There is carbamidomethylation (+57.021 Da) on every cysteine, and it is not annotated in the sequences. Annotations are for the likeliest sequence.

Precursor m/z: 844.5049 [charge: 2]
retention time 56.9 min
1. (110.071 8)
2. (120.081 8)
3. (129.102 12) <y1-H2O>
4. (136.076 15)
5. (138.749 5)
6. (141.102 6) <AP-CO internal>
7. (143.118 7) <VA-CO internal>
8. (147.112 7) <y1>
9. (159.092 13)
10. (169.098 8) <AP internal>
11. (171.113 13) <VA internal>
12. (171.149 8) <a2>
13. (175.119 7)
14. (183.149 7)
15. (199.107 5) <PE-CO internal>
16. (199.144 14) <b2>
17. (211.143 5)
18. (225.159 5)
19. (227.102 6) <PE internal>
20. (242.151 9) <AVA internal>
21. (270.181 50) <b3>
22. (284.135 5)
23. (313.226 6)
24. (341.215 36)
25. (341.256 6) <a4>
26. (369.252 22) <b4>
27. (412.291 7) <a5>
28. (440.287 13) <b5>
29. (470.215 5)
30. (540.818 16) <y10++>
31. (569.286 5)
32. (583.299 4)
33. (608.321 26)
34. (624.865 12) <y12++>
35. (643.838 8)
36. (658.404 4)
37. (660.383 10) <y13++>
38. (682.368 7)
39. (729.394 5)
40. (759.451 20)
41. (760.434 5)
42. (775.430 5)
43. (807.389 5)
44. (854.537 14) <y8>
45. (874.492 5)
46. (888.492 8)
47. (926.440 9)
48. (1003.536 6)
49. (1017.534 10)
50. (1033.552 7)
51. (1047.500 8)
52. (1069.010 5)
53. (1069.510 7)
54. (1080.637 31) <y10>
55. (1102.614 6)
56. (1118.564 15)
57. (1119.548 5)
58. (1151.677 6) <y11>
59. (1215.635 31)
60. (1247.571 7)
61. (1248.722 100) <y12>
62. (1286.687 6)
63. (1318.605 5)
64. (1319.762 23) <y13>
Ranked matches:
  VVAVAPAPEPVLAVEVK	secure, 99%
Modified residues: none
Chemical formula: C79H134N18O22
Mass error: +1.9 ppm
Share of listed intensity explained: 53%
Neutral mass: 1686.995 Da
Order taken from the database: P8-E9, P10-V16

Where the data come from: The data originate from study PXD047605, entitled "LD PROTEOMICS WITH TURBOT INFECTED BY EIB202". Derived from Scophthalmus maximus. Turbot were injected intraperitoneally with PBS, live Edwardsiella piscicida EIB202, or inactivated EIB202 to test how immune stimulation changes the liver lipid droplet proteome. Liver lipid droplets were isolated 48 hours after injection and analysed by label-free quantitative proteomics. Sample details: material: liver lipid droplets; time: 48 hours post-injection; treatment: PBS injection (control). Proteolytic enzyme: trypsin. Acquisition details: instrument Q Exactive HF, fragmentation HCD.